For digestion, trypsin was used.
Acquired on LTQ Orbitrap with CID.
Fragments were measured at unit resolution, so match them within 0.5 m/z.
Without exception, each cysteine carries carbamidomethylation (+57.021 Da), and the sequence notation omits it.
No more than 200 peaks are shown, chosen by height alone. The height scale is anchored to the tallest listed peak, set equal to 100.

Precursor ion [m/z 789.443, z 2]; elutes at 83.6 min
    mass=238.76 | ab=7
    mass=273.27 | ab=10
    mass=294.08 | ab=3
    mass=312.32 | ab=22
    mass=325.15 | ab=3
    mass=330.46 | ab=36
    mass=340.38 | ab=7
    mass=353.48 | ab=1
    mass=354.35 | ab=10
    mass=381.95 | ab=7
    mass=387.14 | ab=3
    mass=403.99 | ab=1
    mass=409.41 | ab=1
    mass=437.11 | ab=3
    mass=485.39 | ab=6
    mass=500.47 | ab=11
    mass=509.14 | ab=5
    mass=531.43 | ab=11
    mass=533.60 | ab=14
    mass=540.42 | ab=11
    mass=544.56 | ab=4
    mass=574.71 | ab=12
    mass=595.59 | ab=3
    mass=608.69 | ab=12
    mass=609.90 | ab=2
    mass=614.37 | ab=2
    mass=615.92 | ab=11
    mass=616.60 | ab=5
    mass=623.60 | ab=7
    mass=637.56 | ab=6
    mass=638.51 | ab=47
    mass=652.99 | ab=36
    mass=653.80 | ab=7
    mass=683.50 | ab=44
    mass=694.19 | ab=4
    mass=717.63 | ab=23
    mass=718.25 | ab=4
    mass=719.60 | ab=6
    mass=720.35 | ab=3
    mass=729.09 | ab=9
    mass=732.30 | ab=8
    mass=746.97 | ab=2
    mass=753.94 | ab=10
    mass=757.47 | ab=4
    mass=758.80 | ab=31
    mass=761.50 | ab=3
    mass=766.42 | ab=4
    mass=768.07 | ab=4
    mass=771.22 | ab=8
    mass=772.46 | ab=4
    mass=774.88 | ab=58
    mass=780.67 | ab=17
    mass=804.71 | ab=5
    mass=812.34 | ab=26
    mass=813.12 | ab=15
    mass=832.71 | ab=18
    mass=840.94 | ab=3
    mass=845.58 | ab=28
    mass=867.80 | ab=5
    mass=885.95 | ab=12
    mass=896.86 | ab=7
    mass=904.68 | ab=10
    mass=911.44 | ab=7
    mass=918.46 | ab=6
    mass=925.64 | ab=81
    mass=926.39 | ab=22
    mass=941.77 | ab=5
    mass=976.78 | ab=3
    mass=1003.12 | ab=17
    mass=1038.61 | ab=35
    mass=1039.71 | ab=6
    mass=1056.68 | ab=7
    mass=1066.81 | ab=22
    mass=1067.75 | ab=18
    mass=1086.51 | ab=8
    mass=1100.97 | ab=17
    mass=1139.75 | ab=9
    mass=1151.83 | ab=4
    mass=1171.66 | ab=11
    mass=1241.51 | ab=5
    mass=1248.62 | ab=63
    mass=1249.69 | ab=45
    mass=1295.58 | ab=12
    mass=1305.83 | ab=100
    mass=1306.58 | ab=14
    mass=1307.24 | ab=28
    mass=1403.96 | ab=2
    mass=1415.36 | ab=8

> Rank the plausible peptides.
SGKGPIILEMLTYR
Chance of being right: 0.99

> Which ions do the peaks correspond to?
y5 at 683.50 | y6 at 812.34 | y7 at 925.64 | y8 at 1038.61 | y9 at 1151.83 | y10 at 1248.62 | y11 at 1305.83 | y12(2+) at 717.63 | b3 at 273.27 | b4 at 330.46 | b6 at 540.42 | b8 at 766.42 | b11 at 1139.75 | b13 at 1403.96 | y10-H2O(2+) at 615.92 | b4-H2O at 312.32 | b5-H2O at 409.41 | prec-H2O(2+) at 780.67 | y8 M+1 at 1039.71 | y10 M+1 at 1249.69

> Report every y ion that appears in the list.
y5, y6, y7, y8, y9, y10, y11 and y12.